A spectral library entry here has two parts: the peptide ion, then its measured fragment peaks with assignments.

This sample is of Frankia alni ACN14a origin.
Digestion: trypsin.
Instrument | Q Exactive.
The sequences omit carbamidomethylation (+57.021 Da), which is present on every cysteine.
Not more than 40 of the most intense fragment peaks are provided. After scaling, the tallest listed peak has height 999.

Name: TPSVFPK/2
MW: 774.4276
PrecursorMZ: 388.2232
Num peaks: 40
70.066 400 imm. P
72.081 59 imm. V
74.061 145 a1+
75.056 50
84.045 44
84.081 74 imm. K-NH3
86.097 999
110.072 67
120.081 73 imm. F
129.102 123 y1-H2O+
130.086 43 y1-NH3+
136.076 229
143.118 694
147.113 99 y1+
165.100 41
171.113 322 a2+
175.119 244
185.093 42
199.108 72 b2+
226.156 60 y2-H2O+
239.115 36
244.166 262 y2+
249.160 160
277.154 36
284.160 40 int(PSV)
284.198 44
285.010 47
312.166 110
329.193 523
337.697 458 y6++
355.070 137
377.197 56
391.233 85 y3+
431.230 45 int(PSVF)
490.295 37
492.257 344
547.305 61
577.335 150 y5+
605.341 283
662.333 74
Chance of being right: 0.90

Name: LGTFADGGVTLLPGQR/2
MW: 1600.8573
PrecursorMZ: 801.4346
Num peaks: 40
120.081 206 imm. F
171.113 70 b2+
175.119 251 y1+
183.113 101
199.108 254
200.139 93
221.129 81
227.103 385
228.134 274
254.150 129 b3-H2O+
272.160 164 b3+
288.135 96
341.146 582
345.225 302
373.223 105
377.183 85 int(GTFA)
426.236 168
440.224 141 y4-NH3+
454.230 238
457.252 987 y4+
551.248 101
570.339 254 y5+
589.299 74
670.390 474
678.843 84
683.423 171 y6+
687.361 149
757.421 817
784.469 478 y7+
883.547 127
920.485 999
940.558 168 y9+
997.580 507 y10+
1033.567 295
1112.606 588 y11+
1147.613 480
1183.644 443 y12+
1276.659 96
1330.707 75 y13+
1373.707 282
Chance of being right: 0.99

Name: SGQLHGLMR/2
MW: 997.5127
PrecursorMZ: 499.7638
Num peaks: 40
70.066 186
72.081 55
84.045 122 imm. Q-NH3
84.081 70
86.097 160 imm. L/I
101.072 754 imm. Q
102.055 58
110.072 373 imm. H
117.066 65 a2+
129.102 107
130.065 86
145.061 253 b2+
147.113 63
157.133 79
162.088 161
175.119 390 y1+
186.088 103 int(GQ)
245.123 71 a3+
251.152 65 int(LH)
273.120 570 b3+
275.172 56
289.132 64 y2-NH3+
306.159 89 y2+
307.166 565 y5++
346.188 65
361.198 65
363.708 133 y6++
418.731 97
419.229 185
456.247 147 y8++
476.265 895 y4+
478.240 55
490.759 57 parent-H2O++
491.251 140 parent-NH3++
495.268 99
523.270 56
596.302 64 y5-NH3+
613.324 999 y5+
639.320 66
726.409 365 y6+
Chance of being right: 0.99

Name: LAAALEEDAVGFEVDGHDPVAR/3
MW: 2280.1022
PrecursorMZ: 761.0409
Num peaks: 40
157.134 373 a2+
175.119 390 y1+
185.129 665 b2+
185.165 183
186.123 413
211.144 202
214.119 496
215.141 174 int(LE-CO)
243.134 255 int(LE)
246.157 155 y2+
256.166 717 b3+
298.212 148
299.208 212 a4+
313.187 238
327.203 327 b4+
369.251 171
442.278 999 y4+
484.277 157
616.381 230
649.811 270 y12++
699.342 178 y13++
731.408 163
751.383 459 y7+
830.474 151
835.411 318
845.451 179
866.411 639 y8+
946.496 345
965.479 317 y9+
967.530 261
1038.571 177
1064.595 234
1065.600 308
1094.528 317 y10+
1147.580 177
1213.563 158
1214.568 259
1241.588 164 y11+
1298.615 631 y12+
1397.674 150 y13+
Chance of being right: 0.99

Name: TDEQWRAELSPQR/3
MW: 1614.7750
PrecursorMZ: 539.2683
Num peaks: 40
129.066 244
129.102 283
130.065 143
130.087 143
143.118 145
147.113 156
155.082 155
157.134 496
171.076 347
175.119 579 y1+
183.077 206
185.129 228
185.165 263
187.145 209
189.087 310 a2+
200.103 236
201.123 153 int(LS)
217.082 448 b2+
300.062 168
301.060 194
344.217 227
400.231 250 y3+
478.768 180 y8++
482.744 218
487.262 197 y4+
565.321 171
571.808 521 y9++
600.357 148
622.834 191
627.320 245 y10-NH3++
635.836 508 y10++
645.357 221
651.346 588
691.350 234 y11-H2O++
700.358 999 y11++
701.897 449
757.872 646 y12++
850.431 237
863.401 163
877.491 347
Chance of being right: 0.99